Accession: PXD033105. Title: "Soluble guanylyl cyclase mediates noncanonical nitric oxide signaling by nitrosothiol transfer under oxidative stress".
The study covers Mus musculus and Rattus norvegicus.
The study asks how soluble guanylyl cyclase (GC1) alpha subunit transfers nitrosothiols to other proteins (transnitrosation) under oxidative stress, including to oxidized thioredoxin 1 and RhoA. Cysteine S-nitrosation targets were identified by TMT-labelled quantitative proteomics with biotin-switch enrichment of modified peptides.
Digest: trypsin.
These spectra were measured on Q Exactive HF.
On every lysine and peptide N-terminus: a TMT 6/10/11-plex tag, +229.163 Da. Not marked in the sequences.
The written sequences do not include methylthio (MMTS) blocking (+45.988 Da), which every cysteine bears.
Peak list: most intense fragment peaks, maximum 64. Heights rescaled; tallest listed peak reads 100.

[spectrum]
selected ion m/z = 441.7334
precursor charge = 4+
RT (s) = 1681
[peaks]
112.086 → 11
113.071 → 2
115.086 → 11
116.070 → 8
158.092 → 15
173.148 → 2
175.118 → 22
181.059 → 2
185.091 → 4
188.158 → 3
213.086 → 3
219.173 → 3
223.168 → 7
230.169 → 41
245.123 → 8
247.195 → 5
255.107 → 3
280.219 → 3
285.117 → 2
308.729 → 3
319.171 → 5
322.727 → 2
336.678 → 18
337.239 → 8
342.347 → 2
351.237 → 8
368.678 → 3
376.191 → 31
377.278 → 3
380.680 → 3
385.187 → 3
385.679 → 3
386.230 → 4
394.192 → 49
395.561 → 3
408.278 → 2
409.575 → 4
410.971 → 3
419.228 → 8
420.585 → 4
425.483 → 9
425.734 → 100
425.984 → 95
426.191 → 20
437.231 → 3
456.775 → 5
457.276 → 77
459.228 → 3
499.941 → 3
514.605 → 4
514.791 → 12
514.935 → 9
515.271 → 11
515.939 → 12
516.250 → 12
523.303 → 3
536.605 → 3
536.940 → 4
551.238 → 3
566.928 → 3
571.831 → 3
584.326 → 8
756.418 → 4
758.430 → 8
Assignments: y1 (175.118), y3 (319.171), y4 (376.191), y7(2+) (368.678), y8(2+) (426.191), b2(2+) (322.727), b3(2+) (351.237), b5(2+) (457.276), b6(2+) (514.791), b7(3+) (395.561), y1-NH3 (158.092), y2-NH3 (245.123), y5-CH4SO (459.228), y6-CH4SO (516.250), y7-CH4SO(2+) (336.678), y8-CH4SO(2+) (394.192), b7-NH3(2+) (584.326), precursor-CH4SO(4+) (425.734), precursor-H2O(4+) (437.231), immonium R-NH3 (112.086), intact tag (230.169), precursor-CH4SO(4+) 13C (425.984)
Candidate: KGGPDDRGM(+15.99)GGSR
Confidence: 99%
Modifications: oxidation on M9 | Elemental formula: C65[13C]8H124N22[15N]2O24S | Mass error: -6.0 ppm | Backbone bonds with an ion: 8 of 12 | Measured neutral mass: 1762.904 Da